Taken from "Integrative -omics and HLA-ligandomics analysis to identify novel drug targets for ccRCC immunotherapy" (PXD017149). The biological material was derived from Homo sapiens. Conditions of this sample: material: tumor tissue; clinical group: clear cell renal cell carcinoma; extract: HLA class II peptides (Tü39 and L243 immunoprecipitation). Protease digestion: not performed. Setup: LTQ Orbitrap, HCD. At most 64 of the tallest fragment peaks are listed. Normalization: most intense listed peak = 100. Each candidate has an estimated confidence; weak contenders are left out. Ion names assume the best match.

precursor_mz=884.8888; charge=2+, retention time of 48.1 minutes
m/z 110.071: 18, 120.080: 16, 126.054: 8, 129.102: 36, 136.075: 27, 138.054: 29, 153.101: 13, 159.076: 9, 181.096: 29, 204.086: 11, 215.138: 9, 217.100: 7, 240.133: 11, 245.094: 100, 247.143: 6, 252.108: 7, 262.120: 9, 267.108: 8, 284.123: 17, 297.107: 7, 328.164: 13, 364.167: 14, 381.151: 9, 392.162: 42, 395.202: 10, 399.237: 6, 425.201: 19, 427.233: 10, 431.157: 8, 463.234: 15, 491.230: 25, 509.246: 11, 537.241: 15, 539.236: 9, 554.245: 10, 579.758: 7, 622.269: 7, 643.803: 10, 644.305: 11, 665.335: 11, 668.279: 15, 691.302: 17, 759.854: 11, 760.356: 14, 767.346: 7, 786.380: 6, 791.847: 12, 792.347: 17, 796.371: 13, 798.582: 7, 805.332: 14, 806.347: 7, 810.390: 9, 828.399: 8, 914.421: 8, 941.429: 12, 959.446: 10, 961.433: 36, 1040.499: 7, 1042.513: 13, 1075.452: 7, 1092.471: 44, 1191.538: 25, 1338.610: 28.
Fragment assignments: 297.107 [y2 +YD]; 425.201 [y3 +K]; 554.245 [y4 +E]; 691.302 [y5 +H]; 961.433 [y8 +GVN]; 1092.471 [y9 +M]; 1191.538 [y10 +V]; 1338.610 [y11 +F]; 791.847 [y13(2+) +PM(ox)]; 284.123 [b3 +DAP]; 431.157 [b4 +M(ox)]; 1075.452 [y9-17]; 759.854 [y13-64(2+)]; 159.076 [a2]; 381.151 [int. NHE]; 392.162 [int. PM(ox)F]; 395.202 [int. HEK]; 491.230 [int. PM(ox)FV]; 509.246 [int. NHEK]; 622.269 [int. PM(ox)FVM]; 110.071 [imm(H)]; 120.080 [imm(F)]; 136.075 [imm(Y)]; 760.356 [y13-64(2+) M+1]; 792.347 [y13(2+) M+1]
Likeliest peptide: DAPM(ox)FVMGVNHEKYD
Probability correct: 0.99
Next best: none in contention
Formula: C77H113N19O25S2
Theoretical neutral mass: 1767.7596 Da
Error: +1.9 ppm
Explained intensity: 45%
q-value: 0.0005
Protein: Glyceraldehyde-3-phosphate dehydrogenase (GAPDH, P04406)
Neutral mass: 1767.763 Da